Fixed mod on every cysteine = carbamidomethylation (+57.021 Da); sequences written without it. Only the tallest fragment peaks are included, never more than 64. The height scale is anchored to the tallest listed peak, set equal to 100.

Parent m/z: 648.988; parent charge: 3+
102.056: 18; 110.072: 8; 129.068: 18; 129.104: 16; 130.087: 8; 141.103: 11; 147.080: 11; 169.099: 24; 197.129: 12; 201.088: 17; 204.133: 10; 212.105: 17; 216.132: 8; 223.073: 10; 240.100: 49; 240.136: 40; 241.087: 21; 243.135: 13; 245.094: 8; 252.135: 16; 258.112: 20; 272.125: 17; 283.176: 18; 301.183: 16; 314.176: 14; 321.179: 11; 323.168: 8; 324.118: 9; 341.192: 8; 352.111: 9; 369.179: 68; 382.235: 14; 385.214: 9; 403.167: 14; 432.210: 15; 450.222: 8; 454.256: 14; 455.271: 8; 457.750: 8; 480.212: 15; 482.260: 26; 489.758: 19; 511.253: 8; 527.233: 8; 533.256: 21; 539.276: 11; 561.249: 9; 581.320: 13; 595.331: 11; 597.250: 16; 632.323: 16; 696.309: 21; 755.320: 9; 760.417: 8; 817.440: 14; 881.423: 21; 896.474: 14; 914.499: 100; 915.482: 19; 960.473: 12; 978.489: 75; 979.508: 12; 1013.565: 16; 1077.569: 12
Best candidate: EQEPAAEIVPGKVM[+15.9949]ESSK
Certainty: good, 90%
Modifications: oxidation on M14 | Molecular formula: C82H137N21O31S | Calculated mass: 1943.9510 Da | Matched intensity: 60% | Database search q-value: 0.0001 | Protein: Semen coagulum protein (SVP200, A0A7M1IL81) | Organism: Oryctolagus cuniculus | Observed mass: 1943.942 Da | Order not fixed by the main ion series: E1-Q2, E3-E7, G11-V13, S16-K18
Peak identities: y3 = 321.179, y4 = 450.222, y5 = 597.250, y8 = 881.423, y9 = 978.489, y9 2+ = 489.758, y10 = 1077.569, y10 2+ = 539.276, b2 = 258.112, b7 = 755.320, y1-H2O = 129.104, y1-NH3 = 130.087, y2-H2O = 216.132, y4-H2O = 432.210, y5-CH4SO = 533.256, y6-CH4SO = 632.323, y7-CH4SO = 760.417, y8-CH4SO = 817.440, y9-CH4SO = 914.499, y9-H2O = 960.473, y9-CH4SO 2+ = 457.750, y10-CH4SO = 1013.565, b2-H2O = 240.100, a1 = 102.056, int PAA = 240.136, int AAE = 272.125, int PGK = 283.176, int EPAA = 369.179, int PAAEI = 482.260

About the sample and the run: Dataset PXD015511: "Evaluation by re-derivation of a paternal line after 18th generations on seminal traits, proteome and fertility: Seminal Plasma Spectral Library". The specimen is from Oryctolagus cuniculus. Sample details: strain: paternal line R; material: seminal plasma; extract: 1D SDS-PAGE gel slices, in-gel trypsin digest. The digesting enzyme was trypsin. The peptides were measured on TripleTOF 5600.